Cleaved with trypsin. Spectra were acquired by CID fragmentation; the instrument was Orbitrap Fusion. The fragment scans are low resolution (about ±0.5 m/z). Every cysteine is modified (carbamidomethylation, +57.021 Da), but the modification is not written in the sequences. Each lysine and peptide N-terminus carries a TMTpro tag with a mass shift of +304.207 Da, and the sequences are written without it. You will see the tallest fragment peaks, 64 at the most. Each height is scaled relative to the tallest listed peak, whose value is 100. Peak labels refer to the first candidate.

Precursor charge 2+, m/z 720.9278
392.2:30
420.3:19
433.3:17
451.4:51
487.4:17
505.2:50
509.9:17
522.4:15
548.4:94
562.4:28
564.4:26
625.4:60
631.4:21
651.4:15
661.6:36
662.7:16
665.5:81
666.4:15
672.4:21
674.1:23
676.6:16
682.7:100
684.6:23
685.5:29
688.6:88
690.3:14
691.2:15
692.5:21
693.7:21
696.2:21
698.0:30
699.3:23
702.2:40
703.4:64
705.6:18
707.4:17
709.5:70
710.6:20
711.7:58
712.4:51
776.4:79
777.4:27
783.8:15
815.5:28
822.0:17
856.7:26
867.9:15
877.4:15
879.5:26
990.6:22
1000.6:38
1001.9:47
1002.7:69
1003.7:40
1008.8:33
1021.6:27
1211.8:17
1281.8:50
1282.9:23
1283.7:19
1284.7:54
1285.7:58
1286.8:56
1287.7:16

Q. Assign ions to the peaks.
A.
  451.4 y1 +K
  564.4 y2 +L
  665.5 y3 +T
  879.5 y5 +VD
  1008.8 y6 +E
  433.3 b1 +Q
  562.4 b2 +E
  661.6 b3 +V
  776.4 b4 +D
  877.4 b5 +T
  990.6 b6 +L
  711.7 precursor-H2O²⁺
  662.7 b3 iso1
  666.4 y3 iso1
  777.4 b4 iso1

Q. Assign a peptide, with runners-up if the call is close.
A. QEVDTLK
Certainty: fairly confident, 95%

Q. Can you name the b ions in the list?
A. b1, b2, b3, b4, b5 and b6.

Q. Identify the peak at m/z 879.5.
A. The ion y5 gives the peak at m/z 879.5; it corresponds to the last 5 residues (VDTLK), charge 1+.

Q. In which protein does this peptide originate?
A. Sorting nexin-29 (SNX29, Q8TEQ0), residues 507 to 513.